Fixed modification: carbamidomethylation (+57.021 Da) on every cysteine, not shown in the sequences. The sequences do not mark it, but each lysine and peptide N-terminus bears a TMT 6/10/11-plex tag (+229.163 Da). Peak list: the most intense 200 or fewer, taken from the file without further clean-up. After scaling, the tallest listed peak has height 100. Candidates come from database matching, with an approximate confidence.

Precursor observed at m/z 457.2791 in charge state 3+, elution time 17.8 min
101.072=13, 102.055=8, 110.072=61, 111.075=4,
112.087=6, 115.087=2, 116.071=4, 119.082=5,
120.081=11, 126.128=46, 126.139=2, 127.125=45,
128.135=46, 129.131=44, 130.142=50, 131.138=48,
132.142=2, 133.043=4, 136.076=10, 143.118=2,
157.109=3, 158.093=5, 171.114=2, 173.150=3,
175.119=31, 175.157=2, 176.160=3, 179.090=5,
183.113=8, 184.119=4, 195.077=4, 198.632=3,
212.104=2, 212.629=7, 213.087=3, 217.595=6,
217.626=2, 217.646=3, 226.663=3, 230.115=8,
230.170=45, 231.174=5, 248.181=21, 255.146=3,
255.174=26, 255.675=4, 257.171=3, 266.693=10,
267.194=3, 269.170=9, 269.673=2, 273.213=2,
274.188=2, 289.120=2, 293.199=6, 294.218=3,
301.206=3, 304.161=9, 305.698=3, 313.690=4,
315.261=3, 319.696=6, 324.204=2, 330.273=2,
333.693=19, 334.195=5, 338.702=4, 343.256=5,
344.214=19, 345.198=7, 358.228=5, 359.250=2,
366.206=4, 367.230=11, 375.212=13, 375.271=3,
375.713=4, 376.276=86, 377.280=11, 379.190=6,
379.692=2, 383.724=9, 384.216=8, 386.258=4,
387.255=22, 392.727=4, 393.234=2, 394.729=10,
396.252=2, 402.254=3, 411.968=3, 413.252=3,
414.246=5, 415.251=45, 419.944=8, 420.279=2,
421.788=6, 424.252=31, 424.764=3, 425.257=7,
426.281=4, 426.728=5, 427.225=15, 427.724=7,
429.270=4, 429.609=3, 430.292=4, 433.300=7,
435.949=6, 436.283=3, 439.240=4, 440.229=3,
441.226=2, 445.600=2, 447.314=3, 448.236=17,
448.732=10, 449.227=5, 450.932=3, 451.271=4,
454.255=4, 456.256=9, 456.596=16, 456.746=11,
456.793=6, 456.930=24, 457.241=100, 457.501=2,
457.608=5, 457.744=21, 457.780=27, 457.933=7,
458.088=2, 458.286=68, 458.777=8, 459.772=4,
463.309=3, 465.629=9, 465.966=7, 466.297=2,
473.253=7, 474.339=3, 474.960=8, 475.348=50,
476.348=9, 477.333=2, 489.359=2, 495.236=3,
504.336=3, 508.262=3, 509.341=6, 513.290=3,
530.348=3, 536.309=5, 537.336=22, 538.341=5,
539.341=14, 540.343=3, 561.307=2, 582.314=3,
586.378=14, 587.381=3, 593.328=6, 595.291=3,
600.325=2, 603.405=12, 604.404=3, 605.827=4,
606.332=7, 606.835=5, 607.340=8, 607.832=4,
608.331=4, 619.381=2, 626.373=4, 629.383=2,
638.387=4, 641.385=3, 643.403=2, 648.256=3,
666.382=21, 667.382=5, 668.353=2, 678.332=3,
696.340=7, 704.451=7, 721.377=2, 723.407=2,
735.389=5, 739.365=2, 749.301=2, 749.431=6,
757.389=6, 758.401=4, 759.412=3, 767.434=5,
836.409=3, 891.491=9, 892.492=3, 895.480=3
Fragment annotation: y(1) at 376.28; y(2) at 475.35; y(3) at 603.41; y(4) at 704.45; b(1) at 367.23; b(1)++ at 184.12; b(2) at 424.25; b(2)++ at 212.63; b(3) at 537.34; b(3)++ at 269.17; b(4) at 666.38; b(4)++ at 333.69; b(5) at 767.43; b(5)++ at 384.22; b(6) at 895.48; y(1)-NH3 at 359.25; y(3)-NH3 at 586.38; y(4)-NH3++ at 344.21; b(5)-H2O++ at 375.21; b(6)-H2O++ at 439.24; a(2) at 396.25; a(3) at 509.34; a(4) at 638.39; precursor-H2O+++ at 451.27; imm. Q at 101.07; imm. E at 102.06; imm. H at 110.07; cleaved tag at 230.17; tag reporter at 126.13; tag reporter at 127.13; tag reporter at 128.14; tag reporter at 129.13; tag reporter at 130.14; tag reporter at 131.14; imm. H iso1 at 111.08; tag reporter iso1 at 132.14; cleaved tag iso1 at 231.17; b(3)++ iso1 at 269.67; b(4)++ iso1 at 334.20; b(5)-H2O++ iso1 at 375.71; y(1) iso1 at 377.28; b(2) iso1 at 425.26; y(2) iso1 at 476.35; b(3) iso1 at 538.34; y(3)-NH3 iso1 at 587.38; y(3) iso1 at 604.40; b(4) iso1 at 667.38
Plausible peptides:
#1 HGLETQVK	0.99
Theoretical neutral mass: 1368.8131 Da
Precursor mass error: +1.7 ppm
Matched intensity: 44%
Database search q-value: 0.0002
Observed mass: 1368.815 Da

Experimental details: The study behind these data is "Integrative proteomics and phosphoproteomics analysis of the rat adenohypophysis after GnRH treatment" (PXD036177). The sample analysed here came from Rattus norvegicus. Sample conditions: material: adenohypophysis; multiplexed conditions: negative control and GnRH (gonadorelin) treated. Digestion was done with trypsin. The spectra come from Q Exactive HF, and fragmentation was by HCD.